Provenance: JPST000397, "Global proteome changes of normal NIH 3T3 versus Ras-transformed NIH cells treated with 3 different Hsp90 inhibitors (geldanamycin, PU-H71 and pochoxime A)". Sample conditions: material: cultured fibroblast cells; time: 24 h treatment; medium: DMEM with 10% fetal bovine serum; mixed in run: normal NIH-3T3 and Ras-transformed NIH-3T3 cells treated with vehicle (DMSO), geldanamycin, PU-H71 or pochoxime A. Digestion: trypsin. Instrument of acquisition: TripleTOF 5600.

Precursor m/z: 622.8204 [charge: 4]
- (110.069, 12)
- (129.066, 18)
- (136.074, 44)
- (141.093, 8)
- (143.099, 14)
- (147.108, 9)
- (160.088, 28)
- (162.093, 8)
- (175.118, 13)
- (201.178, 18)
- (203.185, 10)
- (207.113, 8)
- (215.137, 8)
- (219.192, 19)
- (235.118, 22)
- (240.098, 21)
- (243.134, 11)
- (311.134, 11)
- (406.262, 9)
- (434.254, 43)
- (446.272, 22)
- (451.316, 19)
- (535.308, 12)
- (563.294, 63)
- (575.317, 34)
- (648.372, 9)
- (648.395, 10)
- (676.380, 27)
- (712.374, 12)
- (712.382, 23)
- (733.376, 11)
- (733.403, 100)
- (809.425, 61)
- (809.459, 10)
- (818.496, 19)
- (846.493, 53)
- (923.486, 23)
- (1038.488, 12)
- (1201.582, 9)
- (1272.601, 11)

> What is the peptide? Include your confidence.
[+304.2054]-EELGLIEQAYDNPHEALSR, 99%

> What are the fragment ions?
- 110.069: imm(H)
- 136.074: imm(Y)
- 175.118: y1
- 235.118: int. PH
- 243.134: int. EL
- 406.262: a1
- 434.254: b1
- 446.272: y4
- 535.308: a2
- 563.294: b2
- 575.317: y5
- 648.395: a3
- 676.380: b3
- 712.374: y6
- 733.403: b4
- 809.425: y7
- 818.496: a5
- 846.493: b5
- 923.486: y8
- 1038.488: y9
- 1201.582: y10
- 1272.601: y11